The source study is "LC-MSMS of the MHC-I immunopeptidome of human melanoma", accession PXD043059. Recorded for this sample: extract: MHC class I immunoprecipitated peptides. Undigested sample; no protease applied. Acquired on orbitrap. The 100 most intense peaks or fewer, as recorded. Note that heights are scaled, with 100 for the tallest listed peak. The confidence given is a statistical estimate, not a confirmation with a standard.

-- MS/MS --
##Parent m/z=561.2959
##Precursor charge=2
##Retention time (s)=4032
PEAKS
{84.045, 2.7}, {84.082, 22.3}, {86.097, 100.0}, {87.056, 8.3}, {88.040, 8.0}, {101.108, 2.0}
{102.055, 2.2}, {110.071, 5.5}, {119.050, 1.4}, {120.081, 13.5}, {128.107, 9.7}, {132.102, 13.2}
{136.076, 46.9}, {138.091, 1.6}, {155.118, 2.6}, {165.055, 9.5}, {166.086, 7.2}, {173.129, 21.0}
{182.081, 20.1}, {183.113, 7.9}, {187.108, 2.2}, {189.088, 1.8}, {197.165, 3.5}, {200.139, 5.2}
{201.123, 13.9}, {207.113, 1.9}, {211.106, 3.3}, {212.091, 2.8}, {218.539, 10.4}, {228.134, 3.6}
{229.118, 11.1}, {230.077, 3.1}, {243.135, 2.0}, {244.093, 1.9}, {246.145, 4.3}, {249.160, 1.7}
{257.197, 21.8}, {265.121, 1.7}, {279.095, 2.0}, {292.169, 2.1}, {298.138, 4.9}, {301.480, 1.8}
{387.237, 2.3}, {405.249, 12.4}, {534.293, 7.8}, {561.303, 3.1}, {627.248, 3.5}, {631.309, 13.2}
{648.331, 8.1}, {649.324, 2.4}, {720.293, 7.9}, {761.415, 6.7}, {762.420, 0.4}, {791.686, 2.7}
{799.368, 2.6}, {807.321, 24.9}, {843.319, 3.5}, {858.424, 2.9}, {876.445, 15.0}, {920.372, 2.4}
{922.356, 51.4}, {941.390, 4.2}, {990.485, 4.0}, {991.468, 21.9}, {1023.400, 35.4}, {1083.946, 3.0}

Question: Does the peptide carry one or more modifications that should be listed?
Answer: Modifications to report: none.

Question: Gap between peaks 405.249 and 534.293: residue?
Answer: Observed 129.044, residue mass 129.043, matched to glutamate (E).

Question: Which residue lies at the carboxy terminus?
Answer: L/I (leucine or isoleucine).

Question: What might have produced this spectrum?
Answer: KYIENLDNI
ID confidence: 99%

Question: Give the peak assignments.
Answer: 84.045 = Imm-E-18; 84.082 = Imm-K-17; 86.097 = Imm-L/I; 87.056 = Imm-N; 88.040 = Imm-D; 101.108 = a1; 102.055 = Imm-E; 132.102 = y1; 136.076 = Imm-Y; 228.134 = y2-18; 229.118 = y2-17; 246.145 = y2; 292.169 = b2; 387.237 = b3-18; 405.249 = b3; 534.293 = b4; 631.309 = b5-17; 648.331 = b5; 761.415 = b6; 762.420 = b6 13C; 858.424 = b7-18; 876.445 = b7; 990.485 = b8